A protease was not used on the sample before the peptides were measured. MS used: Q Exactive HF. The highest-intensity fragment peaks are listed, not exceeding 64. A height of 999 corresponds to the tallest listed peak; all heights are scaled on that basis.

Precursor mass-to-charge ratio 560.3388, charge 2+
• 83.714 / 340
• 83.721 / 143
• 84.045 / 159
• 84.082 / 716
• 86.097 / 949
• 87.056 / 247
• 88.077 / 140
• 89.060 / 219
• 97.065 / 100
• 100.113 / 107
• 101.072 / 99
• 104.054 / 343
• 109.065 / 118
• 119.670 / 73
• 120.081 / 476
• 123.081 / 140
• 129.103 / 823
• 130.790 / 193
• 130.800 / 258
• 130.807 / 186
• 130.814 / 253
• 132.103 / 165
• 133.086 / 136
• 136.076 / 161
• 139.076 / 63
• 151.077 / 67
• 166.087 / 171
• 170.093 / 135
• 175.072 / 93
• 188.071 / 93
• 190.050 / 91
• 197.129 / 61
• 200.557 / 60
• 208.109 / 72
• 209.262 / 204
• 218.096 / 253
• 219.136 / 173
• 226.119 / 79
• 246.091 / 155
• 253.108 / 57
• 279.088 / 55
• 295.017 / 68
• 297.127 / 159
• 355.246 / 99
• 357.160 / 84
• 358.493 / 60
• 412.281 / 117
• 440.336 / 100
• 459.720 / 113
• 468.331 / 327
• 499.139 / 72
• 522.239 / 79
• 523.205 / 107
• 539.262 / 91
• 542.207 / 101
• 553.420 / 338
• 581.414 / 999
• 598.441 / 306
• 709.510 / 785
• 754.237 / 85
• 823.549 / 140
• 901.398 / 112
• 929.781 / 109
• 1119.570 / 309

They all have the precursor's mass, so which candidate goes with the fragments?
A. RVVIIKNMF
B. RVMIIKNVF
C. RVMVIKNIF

Candidate A: RVVIIKNMF. Totals of matched b and y ions: 9 for A, 1 for B and 1 for C.

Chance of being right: 0.99
Fragment ions:
b5: 581.414
imm(L/I): 86.097
b6: 709.510
imm(K-NH3): 84.082
imm(F): 120.081
imm(M): 104.054
a5: 553.420
b4: 468.331
imm(N): 87.056
y1: 166.087
y2: 297.127
b7: 823.549
b7 2+: 412.281
a4: 440.336
b3: 355.246
y4: 539.262
y4-NH3: 522.239